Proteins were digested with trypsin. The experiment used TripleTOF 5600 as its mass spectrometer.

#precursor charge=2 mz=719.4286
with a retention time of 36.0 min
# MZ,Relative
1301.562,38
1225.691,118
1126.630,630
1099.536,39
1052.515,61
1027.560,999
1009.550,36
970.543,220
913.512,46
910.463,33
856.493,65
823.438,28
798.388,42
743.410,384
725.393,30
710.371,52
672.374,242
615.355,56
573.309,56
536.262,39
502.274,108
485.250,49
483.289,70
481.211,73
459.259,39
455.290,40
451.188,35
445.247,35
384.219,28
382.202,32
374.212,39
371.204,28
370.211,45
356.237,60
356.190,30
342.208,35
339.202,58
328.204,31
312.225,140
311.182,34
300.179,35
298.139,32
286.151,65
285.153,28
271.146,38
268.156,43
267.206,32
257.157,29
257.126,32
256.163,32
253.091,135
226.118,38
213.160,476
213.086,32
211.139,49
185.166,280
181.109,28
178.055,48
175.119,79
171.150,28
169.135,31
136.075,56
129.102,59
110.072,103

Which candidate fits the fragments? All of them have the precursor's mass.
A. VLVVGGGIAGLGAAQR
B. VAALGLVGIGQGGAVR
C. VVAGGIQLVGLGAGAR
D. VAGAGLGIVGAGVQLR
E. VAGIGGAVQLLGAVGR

A, sequence VLVVGGGIAGLGAAQR. Totals of matched b and y ions: 15 for A, 3 for B, 3 for C, 2 for D and 2 for E.

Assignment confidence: confident
Identified fragments: 1027.56 = y12+, 1126.63 = y13+, 213.16 = b2+, 743.41 = y8+, 185.17 = a2+, 672.37 = y7+, 970.54 = y11+, 312.23 = b3+, 1225.69 = y14+, 502.27 = y5+, 175.12 = y1+, 286.15 = y2-NH3+, 856.49 = y9+, 615.36 = y6+, 485.25 = y5-NH3+, 913.51 = y10+, 374.21 = y3+, 445.25 = y4+, 256.16 = VVG internal, 285.15 = GGGI internal